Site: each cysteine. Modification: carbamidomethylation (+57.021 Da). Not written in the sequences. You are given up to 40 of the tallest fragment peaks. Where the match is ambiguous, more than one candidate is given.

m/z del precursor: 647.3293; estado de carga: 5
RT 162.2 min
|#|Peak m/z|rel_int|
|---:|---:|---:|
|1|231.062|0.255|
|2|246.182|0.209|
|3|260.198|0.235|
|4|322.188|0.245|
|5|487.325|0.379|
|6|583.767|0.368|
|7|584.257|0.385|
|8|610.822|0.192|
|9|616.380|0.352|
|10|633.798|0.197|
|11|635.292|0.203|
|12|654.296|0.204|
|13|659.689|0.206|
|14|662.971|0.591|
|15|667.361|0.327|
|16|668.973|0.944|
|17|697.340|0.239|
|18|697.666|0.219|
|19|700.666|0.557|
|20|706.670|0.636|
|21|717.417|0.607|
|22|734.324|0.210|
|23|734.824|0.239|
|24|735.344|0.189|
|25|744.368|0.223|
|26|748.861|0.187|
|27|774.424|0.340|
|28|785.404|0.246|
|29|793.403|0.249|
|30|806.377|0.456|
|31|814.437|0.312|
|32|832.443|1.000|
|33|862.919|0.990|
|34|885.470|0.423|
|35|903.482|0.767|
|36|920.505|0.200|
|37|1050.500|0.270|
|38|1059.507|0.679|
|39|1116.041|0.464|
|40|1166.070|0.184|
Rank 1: TAVIDHHN(deam)YDVSDLGQHTLIVADTENLLK (65%); alternatively TAVIDHHNYDVSDLGQ(deam)HTLIVADTENLLK (10%)
Peaks accounted for (first sequence):
ion	m/z
y2	260.198
y4	487.325
y6	717.417
y7	832.443
y8	903.482
b10²⁺	584.257
b11²⁺	633.798
b13²⁺	734.824
b17³⁺	635.292
b18³⁺	668.973
b19²⁺	1059.507
b19³⁺	706.670
b20²⁺	1116.041
b20³⁺	744.368
y7-H2O	814.437
y8-H2O	885.470
b19-H2O²⁺	1050.500

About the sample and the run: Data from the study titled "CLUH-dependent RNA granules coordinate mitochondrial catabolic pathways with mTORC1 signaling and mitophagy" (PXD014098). Organism(s): Mus musculus. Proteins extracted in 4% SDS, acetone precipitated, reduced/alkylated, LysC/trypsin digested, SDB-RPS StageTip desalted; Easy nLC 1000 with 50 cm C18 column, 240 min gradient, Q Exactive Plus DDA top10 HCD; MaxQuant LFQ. Sample conditions: material: primary hepatocytes; genotype: liver-specific Cluh knockout. The protein sample was treated with trypsin for digestion. The peptide ions were fragmented by HCD.